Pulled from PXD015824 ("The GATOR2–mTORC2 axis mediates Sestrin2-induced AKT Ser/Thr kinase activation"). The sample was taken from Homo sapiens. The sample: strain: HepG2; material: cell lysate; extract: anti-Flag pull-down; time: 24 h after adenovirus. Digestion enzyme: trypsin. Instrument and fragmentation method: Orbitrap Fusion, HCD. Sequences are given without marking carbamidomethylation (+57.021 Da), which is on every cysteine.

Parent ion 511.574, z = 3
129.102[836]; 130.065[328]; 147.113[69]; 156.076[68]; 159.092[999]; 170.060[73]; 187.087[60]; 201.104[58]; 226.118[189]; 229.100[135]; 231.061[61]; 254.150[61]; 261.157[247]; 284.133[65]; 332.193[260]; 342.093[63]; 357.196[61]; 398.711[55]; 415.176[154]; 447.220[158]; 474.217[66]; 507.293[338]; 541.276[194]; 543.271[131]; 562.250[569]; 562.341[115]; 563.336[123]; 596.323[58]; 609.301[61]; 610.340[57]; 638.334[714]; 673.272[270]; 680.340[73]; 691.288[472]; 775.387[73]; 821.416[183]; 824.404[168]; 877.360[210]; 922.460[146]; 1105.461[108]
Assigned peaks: 159.092 = immonium W, 129.102 = y1-H2O, 638.334 = b6-H2O, 562.250 = y5, 691.288 = y6, 507.293 = b5-H2O, 673.272 = y6-H2O, 332.193 = y3, 261.157 = y2, 877.360 = y7, 824.404 = b7-H2O, 447.220 = y4, 229.100 = int. PM, 543.271 = int. KPMW, 1105.461 = y9, 147.113 = y1, 357.196 = int. KPM, 254.150 = b5-H2O++, 231.061 = int. DD, 201.104 = int. PM-CO
Top candidate: EGIKPMWEDDANK (0.99)
PTMs: none
Intensity explained: 73%
Cleavages seen: 8 of 12
From protein: Eukaryotic translation initiation factor 4E type 2 (EIF4E2, O60573)
Residues: 118-130
Protein's organism: Homo sapiens
Neutral mass: 1531.700 Da
Order not shown by the fragments: E1-K4, P5-M6